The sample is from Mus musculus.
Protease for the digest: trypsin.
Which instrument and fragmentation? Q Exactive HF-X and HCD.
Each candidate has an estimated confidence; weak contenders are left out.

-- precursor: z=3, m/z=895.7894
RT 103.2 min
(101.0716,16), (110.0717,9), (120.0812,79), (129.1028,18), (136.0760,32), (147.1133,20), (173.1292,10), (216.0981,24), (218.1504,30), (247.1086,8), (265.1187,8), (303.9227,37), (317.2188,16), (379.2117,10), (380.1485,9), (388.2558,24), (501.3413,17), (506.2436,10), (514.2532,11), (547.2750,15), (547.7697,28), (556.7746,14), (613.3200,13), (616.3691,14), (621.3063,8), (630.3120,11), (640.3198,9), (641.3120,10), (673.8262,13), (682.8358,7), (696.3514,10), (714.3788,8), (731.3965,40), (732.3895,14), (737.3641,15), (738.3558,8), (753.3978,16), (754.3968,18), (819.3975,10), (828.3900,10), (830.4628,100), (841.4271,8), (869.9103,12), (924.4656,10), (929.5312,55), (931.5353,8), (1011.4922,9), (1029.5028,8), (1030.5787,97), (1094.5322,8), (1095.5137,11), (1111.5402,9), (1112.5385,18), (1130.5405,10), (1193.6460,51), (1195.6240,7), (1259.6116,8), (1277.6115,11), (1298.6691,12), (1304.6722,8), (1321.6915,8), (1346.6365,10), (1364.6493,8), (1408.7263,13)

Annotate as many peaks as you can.
147.1133 [y1], 218.1504 [y2], 317.2188 [y3], 388.2558 [y4], 501.3413 [y5], 616.3691 [y6], 731.3965 [y7], 830.4628 [y8], 929.5312 [y9], 1030.5787 [y10], 1193.6460 [y11], 1321.6915 [y12], 1408.7263 [y13], 379.2117 [b3], 641.3120 [b5], 754.3968 [b6], 841.4271 [b7], 1029.5028 [b9], 1130.5405 [b10], 1277.6115 [b11], 1364.6493 [b12], 682.8358 [b12 2+], 828.3900 [b14 2+], 129.1028 [y1-H2O], 1304.6722 [y12-NH3], 696.3514 [y13-NH3 2+], 737.3641 [b6-NH3], 924.4656 [b8-H2O], 1011.4922 [b9-H2O], 506.2436 [b9-H2O 2+], 1112.5385 [b10-H2O], 556.7746 [b10-H2O 2+], 1259.6116 [b11-H2O], 630.3120 [b11-H2O 2+], 1346.6365 [b12-H2O], 673.8262 [b12-H2O 2+], 869.9103 [b15-H2O 2+], 101.0716 [a1], 216.0981 [int. SQ], 247.1086 [int. YT-H2O], 265.1187 [int. YT], 110.0717 [imm(H)], 120.0812 [imm(F)], 136.0760 [imm(Y)]

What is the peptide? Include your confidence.
QIHN[Deamidated]FISTSTFSQYTVVDDIAVAK
Confidence: 85%
Other possibilities: n/a

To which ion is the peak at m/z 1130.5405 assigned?
The peak at m/z 1130.5405 is the ion b10, which here means the first 10 residues (QIHNFISTST), charge 1+.

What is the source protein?
Alcohol dehydrogenase 1 (Adh1, P00329), residues 137 to 160.